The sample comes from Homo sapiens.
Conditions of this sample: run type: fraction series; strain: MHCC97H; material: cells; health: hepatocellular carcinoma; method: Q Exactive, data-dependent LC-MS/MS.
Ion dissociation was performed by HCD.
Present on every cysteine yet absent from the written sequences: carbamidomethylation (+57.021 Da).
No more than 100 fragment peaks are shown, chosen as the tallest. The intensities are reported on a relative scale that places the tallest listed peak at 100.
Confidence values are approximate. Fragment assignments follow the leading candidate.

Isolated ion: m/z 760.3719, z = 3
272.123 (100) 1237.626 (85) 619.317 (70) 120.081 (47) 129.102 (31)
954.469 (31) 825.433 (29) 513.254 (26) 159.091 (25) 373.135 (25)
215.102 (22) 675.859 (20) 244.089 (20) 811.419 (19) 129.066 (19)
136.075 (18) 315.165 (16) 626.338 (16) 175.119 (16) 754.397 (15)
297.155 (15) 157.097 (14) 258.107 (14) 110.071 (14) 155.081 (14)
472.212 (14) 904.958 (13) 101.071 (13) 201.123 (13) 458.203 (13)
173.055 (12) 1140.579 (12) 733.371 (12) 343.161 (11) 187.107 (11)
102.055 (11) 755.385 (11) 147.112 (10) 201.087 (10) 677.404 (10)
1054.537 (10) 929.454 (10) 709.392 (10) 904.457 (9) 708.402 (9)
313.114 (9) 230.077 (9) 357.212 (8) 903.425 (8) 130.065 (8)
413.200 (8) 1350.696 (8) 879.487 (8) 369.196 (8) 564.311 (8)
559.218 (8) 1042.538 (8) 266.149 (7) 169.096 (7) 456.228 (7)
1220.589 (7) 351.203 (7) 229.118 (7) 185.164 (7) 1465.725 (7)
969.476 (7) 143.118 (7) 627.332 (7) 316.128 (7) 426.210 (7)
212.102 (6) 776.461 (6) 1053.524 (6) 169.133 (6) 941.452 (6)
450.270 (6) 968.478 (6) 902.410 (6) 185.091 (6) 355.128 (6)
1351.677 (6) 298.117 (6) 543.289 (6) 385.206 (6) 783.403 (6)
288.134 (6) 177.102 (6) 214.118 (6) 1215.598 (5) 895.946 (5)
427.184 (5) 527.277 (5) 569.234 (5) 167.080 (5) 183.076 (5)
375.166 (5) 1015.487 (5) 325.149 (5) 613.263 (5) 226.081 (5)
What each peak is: 369.196 y3 +HRG | 456.228 y4 +S | 513.254 y5 +G | 626.338 y6 +L | 754.397 y7 +Q | 825.433 y8 +A | 954.469 y9 +E | 1053.524 y10 +V | 527.277 y10++ | 1140.579 y11 +S | 1237.626 y12 +P | 619.317 y12++ | 1350.696 y13 +L | 675.859 y13++ | 1465.725 y14 +D | 733.371 y14++ | 811.419 y16++ +GV | 904.457 y17++ +W | 215.102 b2 +VD | 272.123 b3 +G | 343.161 b4 +A | 472.212 b5 +E | 1220.589 y12-NH3 | 895.946 y17-NH3++ | 325.149 b4-H2O | 1015.487 b20-H2O++ | 187.107 a2 | 315.165 a4 | 129.066 int GA | 129.102 int GV-CO | 157.097 int GV | 167.080 int PS-H2O | 173.055 int DG | 183.076 int AE-H2O | 185.091 int PS | 201.087 int AE | 201.123 int DL-CO | 229.118 int DL | 258.107 int GAE | 288.134 int EW-CO | 298.117 int EW-H2O | 316.128 int EW | 373.135 int DGAE | 385.206 int GVDL | 413.200 int DLPS | 458.203 int WGVD | 101.071 imm. Q | 102.055 imm. E | 110.071 imm. H | 159.091 imm. W | 904.958 y17++ M+1
Matches: {"VDGAEWGVDLPSVEAQLGSHRG": 0.99}
Modifications: none; Elemental formula: C98H151N29O34; Precursor mass error: -1.7 ppm; Explained intensity: 66%; Cleavages seen: 17 of 21; Organism: Homo sapiens; Order taken from the database: V1-D2, G7-V8, H20-G22